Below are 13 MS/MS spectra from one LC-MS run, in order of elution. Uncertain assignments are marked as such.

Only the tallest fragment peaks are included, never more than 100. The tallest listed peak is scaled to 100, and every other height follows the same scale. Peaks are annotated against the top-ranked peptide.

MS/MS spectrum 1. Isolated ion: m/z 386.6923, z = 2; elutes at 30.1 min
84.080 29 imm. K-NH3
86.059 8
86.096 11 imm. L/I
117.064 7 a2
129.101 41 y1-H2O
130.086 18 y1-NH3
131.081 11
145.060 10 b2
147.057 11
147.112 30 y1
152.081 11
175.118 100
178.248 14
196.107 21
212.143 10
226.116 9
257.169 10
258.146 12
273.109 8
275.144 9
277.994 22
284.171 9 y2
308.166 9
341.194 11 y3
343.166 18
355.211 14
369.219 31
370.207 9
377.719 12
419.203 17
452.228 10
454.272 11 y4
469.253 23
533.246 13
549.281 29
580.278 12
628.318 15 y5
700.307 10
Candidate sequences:
  SGC[+71.0371]LGHK (confidence 90%)

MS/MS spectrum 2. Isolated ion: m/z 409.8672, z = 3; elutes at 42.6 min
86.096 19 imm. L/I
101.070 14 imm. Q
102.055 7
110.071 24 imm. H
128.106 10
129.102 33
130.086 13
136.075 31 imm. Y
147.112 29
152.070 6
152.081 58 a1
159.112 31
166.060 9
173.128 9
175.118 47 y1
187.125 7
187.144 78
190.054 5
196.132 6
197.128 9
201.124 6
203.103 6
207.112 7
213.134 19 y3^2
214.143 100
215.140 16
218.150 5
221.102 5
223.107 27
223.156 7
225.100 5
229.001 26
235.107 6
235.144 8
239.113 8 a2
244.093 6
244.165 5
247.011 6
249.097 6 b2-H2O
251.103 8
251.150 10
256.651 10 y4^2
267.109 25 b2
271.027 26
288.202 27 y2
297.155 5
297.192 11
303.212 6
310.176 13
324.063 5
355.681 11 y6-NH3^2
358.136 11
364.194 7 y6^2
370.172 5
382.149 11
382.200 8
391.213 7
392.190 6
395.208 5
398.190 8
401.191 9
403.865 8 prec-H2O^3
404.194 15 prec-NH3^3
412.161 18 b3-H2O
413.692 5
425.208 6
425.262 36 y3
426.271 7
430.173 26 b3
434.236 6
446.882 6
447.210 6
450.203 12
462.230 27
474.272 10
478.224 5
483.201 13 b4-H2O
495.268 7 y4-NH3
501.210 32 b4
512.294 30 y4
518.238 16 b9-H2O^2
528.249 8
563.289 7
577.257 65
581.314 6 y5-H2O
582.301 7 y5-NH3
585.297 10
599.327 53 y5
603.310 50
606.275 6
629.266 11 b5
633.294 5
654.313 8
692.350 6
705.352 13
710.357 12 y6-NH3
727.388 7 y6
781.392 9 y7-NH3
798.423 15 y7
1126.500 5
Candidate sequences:
  [+42.0106]-HSYAQSSHIR (confidence 85%)
  other (confidence 15%)

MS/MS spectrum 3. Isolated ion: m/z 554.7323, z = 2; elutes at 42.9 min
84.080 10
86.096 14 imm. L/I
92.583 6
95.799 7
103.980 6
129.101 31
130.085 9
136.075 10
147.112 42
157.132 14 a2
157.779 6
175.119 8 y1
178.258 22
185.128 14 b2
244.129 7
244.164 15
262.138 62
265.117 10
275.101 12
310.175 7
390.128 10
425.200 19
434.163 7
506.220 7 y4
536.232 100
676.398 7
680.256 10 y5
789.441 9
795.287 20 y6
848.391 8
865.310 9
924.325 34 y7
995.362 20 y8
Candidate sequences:
  LAEDC[+71.0371]DSER (confidence 90%)

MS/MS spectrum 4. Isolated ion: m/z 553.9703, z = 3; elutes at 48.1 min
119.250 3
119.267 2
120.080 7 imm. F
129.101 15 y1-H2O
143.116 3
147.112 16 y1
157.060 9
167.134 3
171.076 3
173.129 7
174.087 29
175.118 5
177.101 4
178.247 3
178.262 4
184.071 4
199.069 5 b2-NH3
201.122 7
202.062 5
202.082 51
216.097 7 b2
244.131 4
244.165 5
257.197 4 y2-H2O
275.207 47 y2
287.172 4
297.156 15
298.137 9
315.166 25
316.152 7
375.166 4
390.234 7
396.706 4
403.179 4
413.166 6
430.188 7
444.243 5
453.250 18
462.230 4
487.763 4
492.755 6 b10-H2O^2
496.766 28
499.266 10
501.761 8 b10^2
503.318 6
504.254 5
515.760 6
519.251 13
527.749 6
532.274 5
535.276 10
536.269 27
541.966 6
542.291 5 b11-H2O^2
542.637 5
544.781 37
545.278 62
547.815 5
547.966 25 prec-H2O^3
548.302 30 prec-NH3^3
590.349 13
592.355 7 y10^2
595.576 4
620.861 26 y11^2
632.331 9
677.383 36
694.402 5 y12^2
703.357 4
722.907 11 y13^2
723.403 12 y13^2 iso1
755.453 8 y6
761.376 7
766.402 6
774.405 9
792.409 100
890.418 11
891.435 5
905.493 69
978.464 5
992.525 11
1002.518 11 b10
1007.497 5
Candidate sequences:
  QSGFGGQTK[+14.0157]PVFHKK (confidence 85%)
  other (confidence 15%)

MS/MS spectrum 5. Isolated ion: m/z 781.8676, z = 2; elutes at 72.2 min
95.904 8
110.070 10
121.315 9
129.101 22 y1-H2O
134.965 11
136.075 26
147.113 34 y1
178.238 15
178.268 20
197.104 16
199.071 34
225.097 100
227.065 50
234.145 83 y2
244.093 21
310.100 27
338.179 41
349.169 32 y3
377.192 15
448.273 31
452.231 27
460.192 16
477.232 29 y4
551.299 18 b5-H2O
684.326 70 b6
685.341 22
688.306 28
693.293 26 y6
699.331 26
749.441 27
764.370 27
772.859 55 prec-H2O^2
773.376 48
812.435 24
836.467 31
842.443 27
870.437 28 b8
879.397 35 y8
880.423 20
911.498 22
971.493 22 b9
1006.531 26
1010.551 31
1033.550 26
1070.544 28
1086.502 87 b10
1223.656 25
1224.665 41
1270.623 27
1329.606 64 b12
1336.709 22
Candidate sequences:
  [+27.9949]-RDGVLDSVTDQDSK (confidence 70%)
  other (confidence 30%)

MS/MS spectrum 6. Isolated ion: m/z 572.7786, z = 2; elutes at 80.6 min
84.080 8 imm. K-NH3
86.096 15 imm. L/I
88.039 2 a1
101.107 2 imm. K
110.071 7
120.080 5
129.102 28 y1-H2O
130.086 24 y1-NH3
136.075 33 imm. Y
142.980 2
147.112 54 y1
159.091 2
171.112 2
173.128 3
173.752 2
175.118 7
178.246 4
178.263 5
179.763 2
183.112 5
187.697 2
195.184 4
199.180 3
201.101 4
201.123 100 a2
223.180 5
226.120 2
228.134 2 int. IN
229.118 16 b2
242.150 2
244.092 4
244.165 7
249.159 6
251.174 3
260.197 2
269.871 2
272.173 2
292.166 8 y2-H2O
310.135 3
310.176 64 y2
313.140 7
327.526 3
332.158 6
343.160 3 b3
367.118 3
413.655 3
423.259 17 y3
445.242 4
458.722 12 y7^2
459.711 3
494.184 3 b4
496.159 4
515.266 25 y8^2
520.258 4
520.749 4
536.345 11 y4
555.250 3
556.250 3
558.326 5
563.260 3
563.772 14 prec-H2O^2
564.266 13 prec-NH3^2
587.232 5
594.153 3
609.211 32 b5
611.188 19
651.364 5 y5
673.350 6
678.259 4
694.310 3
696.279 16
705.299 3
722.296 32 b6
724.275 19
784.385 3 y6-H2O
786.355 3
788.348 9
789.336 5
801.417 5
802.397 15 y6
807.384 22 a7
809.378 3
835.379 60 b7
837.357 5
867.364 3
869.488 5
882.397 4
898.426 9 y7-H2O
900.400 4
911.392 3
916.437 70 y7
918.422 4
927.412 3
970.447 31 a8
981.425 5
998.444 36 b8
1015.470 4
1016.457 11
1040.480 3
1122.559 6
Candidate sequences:
  DINEDILYK with a sodium ion in place of a proton (+21.982 Da); the site is not settled (confidence 90%)

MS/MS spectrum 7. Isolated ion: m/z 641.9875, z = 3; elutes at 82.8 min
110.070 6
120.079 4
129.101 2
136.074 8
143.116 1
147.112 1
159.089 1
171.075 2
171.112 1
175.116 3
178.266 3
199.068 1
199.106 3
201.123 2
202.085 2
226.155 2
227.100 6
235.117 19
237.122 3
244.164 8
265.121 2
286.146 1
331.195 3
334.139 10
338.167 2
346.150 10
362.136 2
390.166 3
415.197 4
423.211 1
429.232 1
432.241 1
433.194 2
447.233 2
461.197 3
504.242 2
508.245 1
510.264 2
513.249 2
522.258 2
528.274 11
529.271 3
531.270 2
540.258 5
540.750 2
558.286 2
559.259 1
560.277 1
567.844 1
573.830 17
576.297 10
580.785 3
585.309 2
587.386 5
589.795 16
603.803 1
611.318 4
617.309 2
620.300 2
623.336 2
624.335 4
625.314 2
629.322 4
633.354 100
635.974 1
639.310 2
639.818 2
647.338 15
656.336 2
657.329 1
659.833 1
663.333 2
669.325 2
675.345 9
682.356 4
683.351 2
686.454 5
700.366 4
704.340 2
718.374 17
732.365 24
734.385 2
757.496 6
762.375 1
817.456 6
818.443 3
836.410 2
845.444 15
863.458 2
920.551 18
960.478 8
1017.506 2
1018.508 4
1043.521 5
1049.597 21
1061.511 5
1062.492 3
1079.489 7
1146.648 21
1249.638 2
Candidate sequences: no confident match

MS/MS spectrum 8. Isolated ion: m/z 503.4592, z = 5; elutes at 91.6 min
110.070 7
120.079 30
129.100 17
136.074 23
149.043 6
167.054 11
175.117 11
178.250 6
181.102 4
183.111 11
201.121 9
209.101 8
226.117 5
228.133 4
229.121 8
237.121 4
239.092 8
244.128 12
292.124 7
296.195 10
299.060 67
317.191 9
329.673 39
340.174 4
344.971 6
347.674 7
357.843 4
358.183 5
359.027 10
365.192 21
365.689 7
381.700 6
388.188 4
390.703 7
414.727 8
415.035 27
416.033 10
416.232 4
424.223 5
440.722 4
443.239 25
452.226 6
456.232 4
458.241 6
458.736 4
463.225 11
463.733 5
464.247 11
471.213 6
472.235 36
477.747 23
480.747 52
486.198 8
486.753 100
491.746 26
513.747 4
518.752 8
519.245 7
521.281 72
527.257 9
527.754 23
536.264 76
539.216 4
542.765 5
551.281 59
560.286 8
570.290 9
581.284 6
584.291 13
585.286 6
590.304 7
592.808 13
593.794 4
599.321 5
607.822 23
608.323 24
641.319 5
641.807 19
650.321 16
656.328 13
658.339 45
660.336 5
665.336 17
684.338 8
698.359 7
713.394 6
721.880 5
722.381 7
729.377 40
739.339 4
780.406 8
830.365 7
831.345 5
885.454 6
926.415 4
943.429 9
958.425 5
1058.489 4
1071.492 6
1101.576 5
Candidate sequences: not identified

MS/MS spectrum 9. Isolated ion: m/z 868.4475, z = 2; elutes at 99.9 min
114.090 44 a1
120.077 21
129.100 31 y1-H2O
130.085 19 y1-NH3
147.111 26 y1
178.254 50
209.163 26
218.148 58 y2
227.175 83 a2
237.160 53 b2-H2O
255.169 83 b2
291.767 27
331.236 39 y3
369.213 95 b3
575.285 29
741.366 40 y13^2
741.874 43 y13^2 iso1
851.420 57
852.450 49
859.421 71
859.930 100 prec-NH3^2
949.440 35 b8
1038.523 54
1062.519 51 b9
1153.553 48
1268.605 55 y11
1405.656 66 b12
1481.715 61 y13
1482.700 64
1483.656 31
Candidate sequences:
  [+42.0106]-VLNVDDHNLVEDLAK (confidence 85%)
  other (confidence 15%)

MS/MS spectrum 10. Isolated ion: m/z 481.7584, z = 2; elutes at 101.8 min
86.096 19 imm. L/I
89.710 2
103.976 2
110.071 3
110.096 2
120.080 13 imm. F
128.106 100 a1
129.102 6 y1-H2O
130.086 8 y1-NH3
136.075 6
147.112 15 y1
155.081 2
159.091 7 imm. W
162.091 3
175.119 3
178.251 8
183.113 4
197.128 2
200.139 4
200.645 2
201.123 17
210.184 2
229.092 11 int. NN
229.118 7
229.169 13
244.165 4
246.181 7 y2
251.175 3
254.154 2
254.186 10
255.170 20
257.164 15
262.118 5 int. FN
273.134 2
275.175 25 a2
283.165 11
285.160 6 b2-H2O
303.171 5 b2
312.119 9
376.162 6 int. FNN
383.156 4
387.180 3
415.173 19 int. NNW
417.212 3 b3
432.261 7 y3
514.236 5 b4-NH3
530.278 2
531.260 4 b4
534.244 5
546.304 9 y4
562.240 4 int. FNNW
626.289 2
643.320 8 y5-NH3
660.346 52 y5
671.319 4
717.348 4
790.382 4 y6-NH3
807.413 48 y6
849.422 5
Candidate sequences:
  [+42.0106]-LFNNWVK (confidence 80%)
  other (confidence 20%)

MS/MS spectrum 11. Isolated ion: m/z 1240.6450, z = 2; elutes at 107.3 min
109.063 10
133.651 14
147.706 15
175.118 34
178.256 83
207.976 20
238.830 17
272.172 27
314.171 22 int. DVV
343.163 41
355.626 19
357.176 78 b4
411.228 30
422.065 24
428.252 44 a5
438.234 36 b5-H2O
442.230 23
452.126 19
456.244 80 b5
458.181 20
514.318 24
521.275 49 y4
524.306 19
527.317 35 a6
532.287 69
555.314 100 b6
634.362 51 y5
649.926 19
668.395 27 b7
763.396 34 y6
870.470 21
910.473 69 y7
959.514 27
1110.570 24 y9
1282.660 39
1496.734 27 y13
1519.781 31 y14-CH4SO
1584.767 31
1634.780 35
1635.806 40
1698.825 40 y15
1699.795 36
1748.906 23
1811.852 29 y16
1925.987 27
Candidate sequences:
  AGLDVVILDSSQGNSIFELNM[+15.9949]LK at M+1 (confidence 99%)

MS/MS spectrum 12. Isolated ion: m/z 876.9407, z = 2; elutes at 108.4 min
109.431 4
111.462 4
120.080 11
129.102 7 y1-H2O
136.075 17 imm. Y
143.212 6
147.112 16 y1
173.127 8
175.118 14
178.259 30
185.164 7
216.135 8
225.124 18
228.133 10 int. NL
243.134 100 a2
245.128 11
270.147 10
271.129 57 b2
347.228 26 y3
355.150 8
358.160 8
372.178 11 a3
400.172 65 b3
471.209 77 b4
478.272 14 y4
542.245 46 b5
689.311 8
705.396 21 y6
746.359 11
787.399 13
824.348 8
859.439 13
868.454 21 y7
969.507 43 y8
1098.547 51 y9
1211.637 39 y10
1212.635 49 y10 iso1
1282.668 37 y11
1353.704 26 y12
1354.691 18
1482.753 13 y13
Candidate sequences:
  [+42.0106]-DIEAALETYNLMSLK (confidence 85%)
  other (confidence 15%)

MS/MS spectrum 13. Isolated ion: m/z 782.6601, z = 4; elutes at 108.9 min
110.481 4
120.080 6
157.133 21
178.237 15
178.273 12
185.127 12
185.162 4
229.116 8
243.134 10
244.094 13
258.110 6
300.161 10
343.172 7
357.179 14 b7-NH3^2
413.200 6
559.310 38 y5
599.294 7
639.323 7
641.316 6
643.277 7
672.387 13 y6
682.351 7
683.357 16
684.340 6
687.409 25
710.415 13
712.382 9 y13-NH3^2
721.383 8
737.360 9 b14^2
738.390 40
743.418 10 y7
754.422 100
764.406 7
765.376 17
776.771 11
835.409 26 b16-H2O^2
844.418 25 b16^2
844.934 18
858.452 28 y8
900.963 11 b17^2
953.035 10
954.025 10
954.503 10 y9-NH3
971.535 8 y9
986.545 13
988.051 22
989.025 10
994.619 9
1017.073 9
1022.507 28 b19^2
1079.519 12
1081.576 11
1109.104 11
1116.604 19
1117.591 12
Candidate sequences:
  KAIDSSQTAGYHVDLTIQDLLDAIPDISK (confidence 90%)

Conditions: Experimental condition: organism: Saccharomyces cerevisiae. Protein digestion was performed with trypsin. Fragmentation: HCD.